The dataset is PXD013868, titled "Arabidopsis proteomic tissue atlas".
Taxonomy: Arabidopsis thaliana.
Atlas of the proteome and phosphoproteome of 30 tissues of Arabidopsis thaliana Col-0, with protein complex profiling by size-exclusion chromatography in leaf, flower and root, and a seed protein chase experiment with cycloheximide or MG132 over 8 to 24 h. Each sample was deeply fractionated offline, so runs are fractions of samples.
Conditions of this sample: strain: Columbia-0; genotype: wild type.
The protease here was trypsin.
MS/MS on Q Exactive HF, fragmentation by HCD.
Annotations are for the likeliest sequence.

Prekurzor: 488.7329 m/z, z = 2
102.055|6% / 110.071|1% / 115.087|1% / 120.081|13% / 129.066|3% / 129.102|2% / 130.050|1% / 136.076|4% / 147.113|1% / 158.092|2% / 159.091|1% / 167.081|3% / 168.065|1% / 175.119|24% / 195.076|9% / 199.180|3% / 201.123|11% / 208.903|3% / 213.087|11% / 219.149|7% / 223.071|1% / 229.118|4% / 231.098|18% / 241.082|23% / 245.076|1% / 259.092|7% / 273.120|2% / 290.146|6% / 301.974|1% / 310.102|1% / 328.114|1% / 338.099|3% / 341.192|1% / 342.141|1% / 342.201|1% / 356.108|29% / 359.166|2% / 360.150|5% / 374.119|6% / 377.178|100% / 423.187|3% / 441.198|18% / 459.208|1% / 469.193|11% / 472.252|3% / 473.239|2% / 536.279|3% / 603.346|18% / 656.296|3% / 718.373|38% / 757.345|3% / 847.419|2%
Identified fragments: y1 +R = 175.119; y2 +D = 290.146; y3 +S = 377.178; y5 +LI = 603.346; y6 +D = 718.373; y7 +E = 847.419; b2 +EE = 259.092; b3 +D = 374.119; y1-NH3 = 158.092; y2-NH3 = 273.120; y3-H2O = 359.166; y3-NH3 = 360.150; y4-H2O = 472.252; y4-NH3 = 473.239; b2-H2O = 241.082; b3-H2O = 356.108; b4-H2O = 469.193; a1 = 102.055; a2 = 231.098; internal IS = 201.123; internal DL = 229.118; internal ED = 245.076; internal DLI = 342.201
Assignment: EEDLISDR
Match probability: 99%
Mods: none
Elemental formula: C39H65N11O18
Calculated monoisotopic mass: 975.4509 Da
Mass error: +0.4 ppm
Share of listed intensity explained: 75%
Observed mass: 975.451 Da